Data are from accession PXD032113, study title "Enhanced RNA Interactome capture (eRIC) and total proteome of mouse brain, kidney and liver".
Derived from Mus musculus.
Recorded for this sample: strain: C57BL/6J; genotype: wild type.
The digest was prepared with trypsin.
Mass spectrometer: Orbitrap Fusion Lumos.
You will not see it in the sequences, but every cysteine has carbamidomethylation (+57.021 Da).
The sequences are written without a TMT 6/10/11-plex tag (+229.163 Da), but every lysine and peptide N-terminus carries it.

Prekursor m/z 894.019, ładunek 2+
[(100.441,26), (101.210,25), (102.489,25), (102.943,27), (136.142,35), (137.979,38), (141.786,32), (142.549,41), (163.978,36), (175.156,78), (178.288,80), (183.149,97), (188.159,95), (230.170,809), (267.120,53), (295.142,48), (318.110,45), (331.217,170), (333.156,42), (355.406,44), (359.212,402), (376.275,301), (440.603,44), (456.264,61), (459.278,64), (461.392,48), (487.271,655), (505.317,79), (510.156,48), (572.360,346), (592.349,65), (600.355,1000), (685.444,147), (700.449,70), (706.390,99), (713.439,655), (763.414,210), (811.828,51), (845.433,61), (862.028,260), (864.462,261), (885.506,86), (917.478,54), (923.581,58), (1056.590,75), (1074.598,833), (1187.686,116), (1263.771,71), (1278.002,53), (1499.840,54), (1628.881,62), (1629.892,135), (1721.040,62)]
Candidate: EQLLPITGNSEK
Certainty: secure, 99%
PTMs: only the fixed ones
Molecular formula: C73[13C]8H137N17[15N]2O25
Intensity explained: 76%
Backbone bonds with an ion: 10 of 11
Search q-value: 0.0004
Neutral mass: 1786.023 Da
Stretches of unproven order: P5-I6
Identified fragments: 230.17 = tag ion, 331.22 = a1+, 359.21 = b1+, 376.28 = y1+, 459.28 = a2+, 487.27 = b2+, 505.32 = y2+, 572.36 = a3+, 592.35 = y3+, 600.36 = b3+, 685.44 = a4+, 706.39 = y4+, 713.44 = b4+, 763.41 = y5+, 864.46 = y6+, 885.51 = p-NH3++, 923.58 = b6+, 1056.59 = y8-H2O+, 1074.60 = y8+, 1187.69 = y9+